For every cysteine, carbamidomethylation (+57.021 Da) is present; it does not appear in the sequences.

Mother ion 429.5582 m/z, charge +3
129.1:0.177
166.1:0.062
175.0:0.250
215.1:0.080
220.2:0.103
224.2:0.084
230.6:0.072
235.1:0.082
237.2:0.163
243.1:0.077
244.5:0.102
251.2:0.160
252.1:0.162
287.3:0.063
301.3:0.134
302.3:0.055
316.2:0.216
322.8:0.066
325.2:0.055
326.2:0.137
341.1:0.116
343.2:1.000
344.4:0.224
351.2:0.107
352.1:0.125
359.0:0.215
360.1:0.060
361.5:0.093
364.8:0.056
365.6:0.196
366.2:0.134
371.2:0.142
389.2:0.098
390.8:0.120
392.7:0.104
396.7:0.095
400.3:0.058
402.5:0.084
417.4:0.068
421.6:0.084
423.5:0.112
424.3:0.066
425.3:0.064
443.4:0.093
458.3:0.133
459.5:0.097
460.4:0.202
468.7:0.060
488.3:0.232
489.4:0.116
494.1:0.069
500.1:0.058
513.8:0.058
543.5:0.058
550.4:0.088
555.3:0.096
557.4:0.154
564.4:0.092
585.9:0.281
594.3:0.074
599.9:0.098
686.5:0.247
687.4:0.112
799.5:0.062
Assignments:
y1 +R	175.0
y3 +PA	343.2
y4 +D	458.3
y5 +V	557.4
y6 +E	686.5
y7 +I	799.5
y7++	400.3
y8++ +H	468.7
y10++ +HN	594.3
b2 +VH	237.2
b4 +NH	488.3
b5++ +I	301.3
y3-H2O	325.2
b3 or y9+++	351.2
y6 isotope	687.4
Leading candidate: VHNHIEVDPAR [very high, 99%]
Modified residues: none; Monoisotopic mass: 1285.6527 Da; Matched intensity: 35%; Backbone bonds with an ion: 9 of 10; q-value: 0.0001; Precursor neutral mass: 1285.653 Da

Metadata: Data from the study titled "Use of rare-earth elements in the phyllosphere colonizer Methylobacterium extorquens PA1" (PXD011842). Sample origin: Methylorubrum extorquens PA1. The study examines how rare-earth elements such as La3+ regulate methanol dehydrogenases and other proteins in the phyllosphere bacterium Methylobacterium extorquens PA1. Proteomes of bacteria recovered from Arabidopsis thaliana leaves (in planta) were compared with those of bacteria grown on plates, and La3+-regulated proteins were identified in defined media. Digestion: trypsin. MS instrument: Orbitrap Fusion | fragmentation: HCD. MS2 resolution: low (0.5 m/z tolerance).